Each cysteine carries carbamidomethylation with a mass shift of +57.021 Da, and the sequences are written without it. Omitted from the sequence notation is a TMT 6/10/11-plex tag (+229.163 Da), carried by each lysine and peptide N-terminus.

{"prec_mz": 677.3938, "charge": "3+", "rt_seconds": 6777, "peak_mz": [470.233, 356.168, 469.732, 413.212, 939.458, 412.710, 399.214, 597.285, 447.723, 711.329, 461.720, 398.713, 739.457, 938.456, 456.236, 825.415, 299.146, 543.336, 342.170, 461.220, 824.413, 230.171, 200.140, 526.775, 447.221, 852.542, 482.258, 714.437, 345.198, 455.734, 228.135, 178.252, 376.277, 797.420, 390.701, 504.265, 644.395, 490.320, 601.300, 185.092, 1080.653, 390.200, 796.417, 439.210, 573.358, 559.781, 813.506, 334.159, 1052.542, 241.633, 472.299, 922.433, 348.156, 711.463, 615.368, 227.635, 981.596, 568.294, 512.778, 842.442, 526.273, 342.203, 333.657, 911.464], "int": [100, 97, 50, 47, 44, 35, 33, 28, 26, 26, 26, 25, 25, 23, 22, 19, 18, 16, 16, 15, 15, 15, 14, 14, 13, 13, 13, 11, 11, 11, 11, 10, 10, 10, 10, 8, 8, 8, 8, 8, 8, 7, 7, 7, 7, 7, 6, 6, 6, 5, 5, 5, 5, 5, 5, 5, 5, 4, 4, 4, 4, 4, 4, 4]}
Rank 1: LEAPVLLDLEAM[+15.9949]NK
Estimated confidence: probable
Modifications: oxidation on M12; Monoisotopic mass: 2029.1535 Da; Mass error: +3.0 ppm; Share of listed intensity explained: 11%; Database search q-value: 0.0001; From protein: Type I phosphodiesterase/nucleotide pyrophosphatase (Dhaf_4617, B8FXL7); Species: Desulfitobacterium hafniense; Measured neutral mass: 2029.160 Da; Order not shown by the fragments: L1-E2, P4-V5, L7-D8, L9-M12
Explained peaks: 376.28 is y1; 490.32 is y2; 472.30 is b2; 543.34 is b3; 739.46 is b5; 852.54 is b6; 1080.65 is b8; 573.36 is y3-CH4SO; 644.40 is y4-CH4SO; 711.46 is a5; 230.17 is cleaved tag

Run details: The sample under study is from Desulfitobacterium hafniense DCB-2. Conditions of this sample: strain: DCB-2; material: cells; extract: OFF-Gel peptide fraction; fraction: 01. Digested with trypsin. MS2 spectra: HCD, acquired on Orbitrap Fusion Lumos.